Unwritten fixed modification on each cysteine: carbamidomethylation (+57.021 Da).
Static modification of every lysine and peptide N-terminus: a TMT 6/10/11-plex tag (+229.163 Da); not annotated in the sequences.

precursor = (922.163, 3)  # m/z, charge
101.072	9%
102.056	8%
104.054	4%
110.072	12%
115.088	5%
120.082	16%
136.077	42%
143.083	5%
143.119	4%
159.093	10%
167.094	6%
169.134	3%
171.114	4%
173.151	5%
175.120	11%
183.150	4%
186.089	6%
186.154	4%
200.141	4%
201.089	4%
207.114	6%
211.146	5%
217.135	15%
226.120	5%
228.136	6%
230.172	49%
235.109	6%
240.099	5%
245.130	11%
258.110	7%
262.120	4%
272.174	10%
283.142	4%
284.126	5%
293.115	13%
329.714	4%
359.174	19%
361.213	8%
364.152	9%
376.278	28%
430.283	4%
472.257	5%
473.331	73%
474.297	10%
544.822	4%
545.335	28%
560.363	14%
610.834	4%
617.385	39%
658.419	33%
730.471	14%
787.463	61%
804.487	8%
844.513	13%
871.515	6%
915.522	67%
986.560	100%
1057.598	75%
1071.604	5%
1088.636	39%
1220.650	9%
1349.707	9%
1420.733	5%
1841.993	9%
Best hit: MLALEQAAYEAAGQPFNLGSPK
Confidence: almost certain, 99%
Runners-up: -
Modified residues: only the fixed ones | Molecular formula: C119[13C]8H200N28[15N]2O36S | Theoretical neutral mass: 2763.4671 Da | Matched intensity: 89% | Cleavages seen: 17 of 21 | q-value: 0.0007 | Organism: Cupriavidus necator | Precursor neutral mass: 2763.467 Da
Fragment annotation:
986.560,b7
1057.598,b8
473.331,y2
915.522,b6
787.463,b5
230.172,cleaved tag
136.077,immonium Y
1088.636,y8
617.385,y4
658.419,b4
545.335,b3
376.278,y1
359.174,internal-PFN
120.082,immonium F
217.135,internal-PF-CO
730.471,y5
560.363,y3
293.115,internal-YE
844.513,y6
245.130,internal-PF
272.174,y3-NH3 2+
474.297,b2
364.152,internal-AYE
1349.707,b10
101.072,immonium Q
102.056,immonium E
361.213,b1
258.110,internal-EQ
186.089,internal-GQ
207.114,internal-AY-CO
228.136,internal-NL
235.109,internal-AY
1071.604,y8-NH3
143.083,internal-AA
115.088,internal-AA-CO
226.120,internal-QP
240.099,internal-EQ-H2O
1420.733,b11
472.257,internal-PFNL
262.120,internal-FN
143.119,internal-LG-CO
544.822,y8 2+
283.142,internal-GQP
104.054,immonium M
200.141,internal-NL-CO
201.089,internal-EA
171.114,internal-LG

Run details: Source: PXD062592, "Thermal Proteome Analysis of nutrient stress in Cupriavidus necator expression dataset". The sample was obtained from Cupriavidus necator H16. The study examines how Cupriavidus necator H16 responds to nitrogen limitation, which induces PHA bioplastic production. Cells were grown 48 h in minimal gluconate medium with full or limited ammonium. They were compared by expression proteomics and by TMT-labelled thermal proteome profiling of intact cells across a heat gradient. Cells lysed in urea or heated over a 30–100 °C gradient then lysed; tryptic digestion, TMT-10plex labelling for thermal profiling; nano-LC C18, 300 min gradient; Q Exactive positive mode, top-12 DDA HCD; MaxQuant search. For digestion, trypsin was used. What were the spectra measured on? Q Exactive. Note that fragments of known charge are reported as if singly charged.